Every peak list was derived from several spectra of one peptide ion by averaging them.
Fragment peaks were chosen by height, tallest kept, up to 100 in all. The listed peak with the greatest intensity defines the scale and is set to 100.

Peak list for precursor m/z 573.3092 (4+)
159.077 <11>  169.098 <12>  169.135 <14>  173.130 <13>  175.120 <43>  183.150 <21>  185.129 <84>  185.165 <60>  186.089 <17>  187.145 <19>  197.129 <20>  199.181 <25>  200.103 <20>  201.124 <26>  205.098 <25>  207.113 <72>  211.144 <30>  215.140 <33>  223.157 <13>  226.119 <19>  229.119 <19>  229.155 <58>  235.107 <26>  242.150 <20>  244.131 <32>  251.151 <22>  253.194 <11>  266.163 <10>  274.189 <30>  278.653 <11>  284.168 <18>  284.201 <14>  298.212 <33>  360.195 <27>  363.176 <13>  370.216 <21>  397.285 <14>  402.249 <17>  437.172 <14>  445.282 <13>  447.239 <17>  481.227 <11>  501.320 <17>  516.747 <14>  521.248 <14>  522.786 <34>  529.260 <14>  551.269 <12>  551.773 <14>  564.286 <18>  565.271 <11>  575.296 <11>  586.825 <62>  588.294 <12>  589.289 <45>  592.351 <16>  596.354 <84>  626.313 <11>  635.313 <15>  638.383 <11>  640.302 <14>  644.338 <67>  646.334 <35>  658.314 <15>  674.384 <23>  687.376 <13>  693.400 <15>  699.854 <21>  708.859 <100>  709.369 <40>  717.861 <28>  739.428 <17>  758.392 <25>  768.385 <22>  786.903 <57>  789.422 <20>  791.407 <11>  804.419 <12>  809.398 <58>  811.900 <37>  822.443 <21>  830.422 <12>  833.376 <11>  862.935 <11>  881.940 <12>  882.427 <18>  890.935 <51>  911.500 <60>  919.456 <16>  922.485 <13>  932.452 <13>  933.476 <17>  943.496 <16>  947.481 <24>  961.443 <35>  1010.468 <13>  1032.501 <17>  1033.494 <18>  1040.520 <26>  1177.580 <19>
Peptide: IAIVLGTSTSGLHEGDTHVNLR
How sure: 99%
Modifications: none | Elemental formula: C98H164N30O33 | Explained intensity: 29% | Bonds covered: 15 of 21 | Order not fixed by the main ion series: I1-A2, S10-L12, E14-D16, N20-L21
Matched peaks: y1+ = 175.120 | b2+ = 185.129 | internal-AIV = 284.201 | b3+ = 298.212 | y6++ = 370.216 | b4+ = 397.285 | y3+ = 402.249 | y8-H2O++ = 447.239 | y4+ = 501.320 | y16+++ = 575.296 | y10++ = 589.289 | y5+ = 638.383 | y13-H2O++ = 708.859 | y13-H2O++ 13C = 709.369 | y13++ = 717.861 | y6+ = 739.428 | y14++ = 768.385 | y15++ = 811.900 | y17-H2O++ = 881.940 | y17-NH3++ = 882.427 | y17++ = 890.935 | y18++ = 947.481 | y9+ = 1040.520 | y10+ = 1177.580

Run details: The sample was prepared from Escherichia coli. The peptide ions were fragmented by HCD.